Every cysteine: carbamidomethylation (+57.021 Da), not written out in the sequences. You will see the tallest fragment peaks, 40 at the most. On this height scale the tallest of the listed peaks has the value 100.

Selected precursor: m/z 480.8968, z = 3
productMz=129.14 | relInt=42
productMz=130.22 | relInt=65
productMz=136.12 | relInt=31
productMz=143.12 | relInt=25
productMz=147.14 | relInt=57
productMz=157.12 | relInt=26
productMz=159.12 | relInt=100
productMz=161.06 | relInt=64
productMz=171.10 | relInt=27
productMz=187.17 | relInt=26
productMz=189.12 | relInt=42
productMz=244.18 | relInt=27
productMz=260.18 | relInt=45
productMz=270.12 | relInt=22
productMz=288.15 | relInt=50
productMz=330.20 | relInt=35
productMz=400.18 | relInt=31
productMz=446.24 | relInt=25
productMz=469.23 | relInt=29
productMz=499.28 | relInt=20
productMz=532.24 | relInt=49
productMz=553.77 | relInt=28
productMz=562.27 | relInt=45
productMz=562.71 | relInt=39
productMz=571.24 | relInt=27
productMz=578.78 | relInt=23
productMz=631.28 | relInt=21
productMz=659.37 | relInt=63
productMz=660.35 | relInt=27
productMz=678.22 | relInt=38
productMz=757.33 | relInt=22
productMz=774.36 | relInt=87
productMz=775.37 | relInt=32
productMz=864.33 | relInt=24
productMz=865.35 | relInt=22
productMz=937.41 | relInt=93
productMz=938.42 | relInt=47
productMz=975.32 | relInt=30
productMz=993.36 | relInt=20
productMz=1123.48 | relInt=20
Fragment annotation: 159.12 [imm. W]; 937.41 [y8]; 774.36 [y7]; 161.06 [a2]; 659.37 [y6]; 147.14 [y1]; 938.42 [y8 M+1]; 260.18 [y2]; 562.27 [y9++]; 189.12 [b2]; 129.14 [y1-H2O]; 330.20 [y6++]; 775.37 [y7 M+1]; 136.12 [imm. Y]; 469.23 [y8++]; 553.77 [y9-NH3++ or y9-H2O++]; 660.35 [y6 M+1]; 171.10 [b2-H2O]; 446.24 [y4]; 757.33 [y7-NH3]; 1123.48 [y9]
Peptide call: TSEWYDGRGEIK
Estimated probability: 0.99
Runners-up: none
Modifications: none
Molecular formula: C63H93N17O22
Calculated monoisotopic mass: 1439.6681 Da
Bonds covered: 8 of 11
Protein match: 3-dehydroquinate synthase (Tery_2977, Q110D9)
Taxon: Trichodesmium erythraeum
Neutral mass: 1439.669 Da
Residues whose order the peaks leave open: T1-S2, G7-R8, G9-E10

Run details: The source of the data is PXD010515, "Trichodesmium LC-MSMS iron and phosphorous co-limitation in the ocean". Organism(s): Trichodesmium erythraeum IMS101. Sample conditions: strain: IMS101. Protein digestion was performed with trypsin. Instrument for these spectra: Orbitrap Fusion. Fragment tolerance: 0.5 m/z.